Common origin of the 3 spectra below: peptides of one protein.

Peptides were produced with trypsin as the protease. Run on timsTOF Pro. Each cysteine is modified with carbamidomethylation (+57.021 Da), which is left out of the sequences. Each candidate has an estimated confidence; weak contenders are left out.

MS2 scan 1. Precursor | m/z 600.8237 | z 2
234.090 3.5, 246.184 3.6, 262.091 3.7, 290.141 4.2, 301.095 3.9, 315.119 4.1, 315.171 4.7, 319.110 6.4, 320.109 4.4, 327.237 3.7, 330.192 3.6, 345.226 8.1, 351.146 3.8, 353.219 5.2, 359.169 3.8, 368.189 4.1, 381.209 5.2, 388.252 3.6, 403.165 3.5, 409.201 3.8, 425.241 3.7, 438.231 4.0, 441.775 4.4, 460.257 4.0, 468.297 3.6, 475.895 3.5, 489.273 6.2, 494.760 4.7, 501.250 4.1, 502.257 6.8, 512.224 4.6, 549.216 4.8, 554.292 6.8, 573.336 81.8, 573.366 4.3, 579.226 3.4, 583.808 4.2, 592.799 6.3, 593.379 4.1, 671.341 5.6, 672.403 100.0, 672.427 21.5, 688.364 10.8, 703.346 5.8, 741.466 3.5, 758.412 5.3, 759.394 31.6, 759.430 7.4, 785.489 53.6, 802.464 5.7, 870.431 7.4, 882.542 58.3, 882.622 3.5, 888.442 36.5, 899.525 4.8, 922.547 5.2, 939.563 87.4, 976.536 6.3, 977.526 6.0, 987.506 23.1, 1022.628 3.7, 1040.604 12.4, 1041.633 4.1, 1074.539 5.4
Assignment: CTGPIVEVAVR (confidence 99%)
Assigned peaks:
m/z 234.090: a2
m/z 301.095: b3-H2O
m/z 319.110: b3
m/z 345.226: y3
m/z 441.775: y8++
m/z 573.336: y5
m/z 672.403: y6
m/z 785.489: y7
m/z 882.542: y8
m/z 922.547: y9-NH3
m/z 939.563: y9
m/z 1040.604: y10

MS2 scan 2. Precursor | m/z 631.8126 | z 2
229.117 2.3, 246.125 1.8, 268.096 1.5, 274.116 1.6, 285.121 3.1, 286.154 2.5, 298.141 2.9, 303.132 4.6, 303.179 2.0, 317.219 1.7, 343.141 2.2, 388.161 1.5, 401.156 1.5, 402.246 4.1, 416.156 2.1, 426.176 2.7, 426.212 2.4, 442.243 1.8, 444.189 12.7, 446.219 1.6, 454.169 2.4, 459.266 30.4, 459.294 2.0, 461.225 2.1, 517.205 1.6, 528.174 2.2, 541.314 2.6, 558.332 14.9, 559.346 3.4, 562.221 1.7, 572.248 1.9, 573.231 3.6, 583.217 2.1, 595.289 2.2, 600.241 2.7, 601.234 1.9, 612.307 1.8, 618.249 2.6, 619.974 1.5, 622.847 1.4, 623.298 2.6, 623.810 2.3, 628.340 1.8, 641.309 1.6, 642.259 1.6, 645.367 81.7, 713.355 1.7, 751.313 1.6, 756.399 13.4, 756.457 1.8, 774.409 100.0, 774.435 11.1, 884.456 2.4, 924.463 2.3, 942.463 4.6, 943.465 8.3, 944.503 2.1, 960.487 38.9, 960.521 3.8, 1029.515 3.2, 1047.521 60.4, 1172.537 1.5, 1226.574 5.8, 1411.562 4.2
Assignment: TNSWESVGVQR (confidence 99%)
Assigned peaks:
m/z 246.125: internal SW-CO
m/z 274.116: internal SW
m/z 285.121: b3-H2O
m/z 286.154: y2-NH3
m/z 303.132: b3
m/z 303.179: y2
m/z 388.161: internal NSW
m/z 402.246: y3
m/z 442.243: y4-NH3
m/z 459.266: y4
m/z 517.205: internal NSWE
m/z 541.314: y5-NH3
m/z 558.332: y5
m/z 600.241: b5-H2O
m/z 618.249: b5
m/z 623.298: parent-NH3++
m/z 628.340: y6-NH3
m/z 645.367: y6
m/z 756.399: y7-H2O
m/z 774.409: y7
m/z 943.465: y8-NH3
m/z 960.487: y8
m/z 1029.515: y9-H2O
m/z 1047.521: y9

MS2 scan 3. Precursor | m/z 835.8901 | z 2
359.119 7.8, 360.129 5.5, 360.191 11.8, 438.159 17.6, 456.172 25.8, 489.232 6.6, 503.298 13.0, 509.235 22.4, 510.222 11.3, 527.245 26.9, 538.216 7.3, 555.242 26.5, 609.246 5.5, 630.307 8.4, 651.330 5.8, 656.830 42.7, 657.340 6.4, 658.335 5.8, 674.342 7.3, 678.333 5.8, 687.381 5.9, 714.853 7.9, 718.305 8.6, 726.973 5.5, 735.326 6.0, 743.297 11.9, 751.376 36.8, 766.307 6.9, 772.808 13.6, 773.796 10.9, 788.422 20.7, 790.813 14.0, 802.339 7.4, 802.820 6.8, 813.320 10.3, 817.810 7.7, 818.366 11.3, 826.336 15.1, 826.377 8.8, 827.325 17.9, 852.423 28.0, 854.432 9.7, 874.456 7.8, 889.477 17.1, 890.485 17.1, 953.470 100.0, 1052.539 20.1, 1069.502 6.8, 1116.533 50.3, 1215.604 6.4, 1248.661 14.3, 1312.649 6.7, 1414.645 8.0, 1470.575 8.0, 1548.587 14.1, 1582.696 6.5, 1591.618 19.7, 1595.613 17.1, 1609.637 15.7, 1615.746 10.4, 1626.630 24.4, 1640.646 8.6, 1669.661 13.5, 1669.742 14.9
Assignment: EDNPVYTTTM[+15.9949]TGGLR (confidence 99%)
Assigned peaks:
m/z 359.119: b3
m/z 360.191: internal PVY
m/z 438.159: b4-H2O
m/z 456.172: b4
m/z 503.298: y5
m/z 527.245: a5
m/z 538.216: b5-NH3
m/z 555.242: b5
m/z 656.830: y12++
m/z 687.381: y7-CH4SO
m/z 718.305: b6
m/z 751.376: y7
m/z 788.422: y8-CH4SO
m/z 852.423: y8
m/z 889.477: y9-CH4SO
m/z 890.485: y9-CH4SO isotope
m/z 953.470: y9
m/z 1052.539: y10-CH4SO
m/z 1116.533: y10
m/z 1215.604: y11
m/z 1248.661: y12-CH4SO
m/z 1312.649: y12

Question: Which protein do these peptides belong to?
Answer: Complement component c3b, tandem duplicate 2 (LOC116065646, A0A8C9XMR8, Sander lucioperca).